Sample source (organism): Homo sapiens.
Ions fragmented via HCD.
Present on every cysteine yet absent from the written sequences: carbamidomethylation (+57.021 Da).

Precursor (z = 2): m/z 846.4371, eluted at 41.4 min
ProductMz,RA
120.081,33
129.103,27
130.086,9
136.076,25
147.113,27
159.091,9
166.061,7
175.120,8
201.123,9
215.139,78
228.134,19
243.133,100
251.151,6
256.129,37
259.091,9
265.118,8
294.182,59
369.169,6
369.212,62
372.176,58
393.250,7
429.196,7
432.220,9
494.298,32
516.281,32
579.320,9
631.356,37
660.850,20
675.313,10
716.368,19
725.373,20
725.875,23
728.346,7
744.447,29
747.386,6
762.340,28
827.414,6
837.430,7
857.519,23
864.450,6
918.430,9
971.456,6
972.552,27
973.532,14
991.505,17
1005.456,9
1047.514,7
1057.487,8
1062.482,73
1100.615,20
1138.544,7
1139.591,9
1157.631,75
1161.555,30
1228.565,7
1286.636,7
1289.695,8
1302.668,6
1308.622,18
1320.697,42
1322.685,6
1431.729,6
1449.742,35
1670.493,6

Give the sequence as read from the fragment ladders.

Precursor record: m/z 846.4371 | charge 2+ | neutral mass 1690.860 Da.

Series: y; read from: C-terminus; start: water plus a proton (19.018):
y1 147.113: +128.095 = K
y2 294.182: +147.069 = F
y3 393.250: +99.068 = V
y4 494.298: +101.048 = T
y5 631.356: +137.058 = H
y6 744.447: +113.091 = L/I
y7 857.519: +113.072 = L/I
y8 972.552: +115.033 = D
y9 1100.615: +128.063 = Q
y10 1157.631: +57.016 = G
y11 1320.697: +163.066 = Y
y12 1449.742: +129.045 = E
MH+ - last y ion: 242.12 = a gap that could be E + L/I, or K + N

b ions: N-terminus first, starting mass one proton (1.007):
b2 243.133: +242.126 = a gap that could be E + L/I, or K + N
b3 372.176: +129.043 = E

Reading, N- to C-terminus: <gap 242.126>EYGQDLLHTVFK (unresolved stretches are given as masses). L is written for L/I.

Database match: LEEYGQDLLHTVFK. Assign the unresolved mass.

LE accounts for the 242.126 gap (calc. 242.127).
Peptide mass: 1690.857 Da (calculated).

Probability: 0.99
Assignments:
- 243.133: b2+
- 215.139: a2+
- 1157.631: y10+
- 294.182: y2+
- 372.176: b3+
- 1320.697: y11+
- 631.356: y5+
- 1449.742: y12+
- 120.081: imm(F)
- 494.298: y4+
- 744.447: y6+
- 147.113: y1+
- 972.552: y8+
- 129.103: y1-H2O+
- 136.076: imm(Y)
- 725.875: y12++ M+1
- 857.519: y7+
- 1100.615: y9+
- 725.373: y12++
- 660.850: y11++
- 716.368: y12-H2O++
- 130.086: y1-NH3+
- 259.091: internal EE
- 201.123: internal TV
- 579.320: y10++
- 837.430: p-H2O++
- 393.250: y3+
- 251.151: internal LH
- 1431.729: y12-H2O+